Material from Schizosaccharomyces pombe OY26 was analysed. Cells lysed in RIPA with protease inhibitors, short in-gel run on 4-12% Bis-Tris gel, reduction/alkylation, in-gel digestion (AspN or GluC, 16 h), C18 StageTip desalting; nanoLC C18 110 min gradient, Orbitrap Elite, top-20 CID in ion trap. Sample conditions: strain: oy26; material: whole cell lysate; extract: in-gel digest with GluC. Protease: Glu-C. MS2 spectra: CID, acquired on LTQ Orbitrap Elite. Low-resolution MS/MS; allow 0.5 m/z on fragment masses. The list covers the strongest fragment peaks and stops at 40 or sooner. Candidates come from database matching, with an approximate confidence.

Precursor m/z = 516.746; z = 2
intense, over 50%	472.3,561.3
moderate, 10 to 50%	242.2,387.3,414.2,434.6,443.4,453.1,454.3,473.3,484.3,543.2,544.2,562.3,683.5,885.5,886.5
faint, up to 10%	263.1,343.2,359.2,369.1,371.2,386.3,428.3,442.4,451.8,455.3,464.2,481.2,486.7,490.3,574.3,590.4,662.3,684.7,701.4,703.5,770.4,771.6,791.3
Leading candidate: LKETPNSDE (0.99)
PTMs: none
Elemental formula: C42H69N11O19
Calculated monoisotopic mass: 1031.4771 Da
Explained intensity: 64%
From protein: Putative acyl-CoA-binding protein (SPBC1539.06, Q9Y7Z3)
Residues: 15-23
Taxon: Schizosaccharomyces pombe
Observed mass: 1031.477 Da
Explained peaks:
- 242.2: b2
- 263.1: y2
- 343.2: a3
- 371.2: b3
- 443.4: b8 2+
- 464.2: y4
- 472.3: b4
- 473.3: b4 isotope
- 543.2: y5-H2O
- 561.3: y5
- 562.3: y5 isotope
- 662.3: y6
- 683.5: b6
- 684.7: b6 isotope
- 770.4: b7
- 771.6: b7 isotope
- 791.3: y7
- 885.5: b8
- 886.5: b8 isotope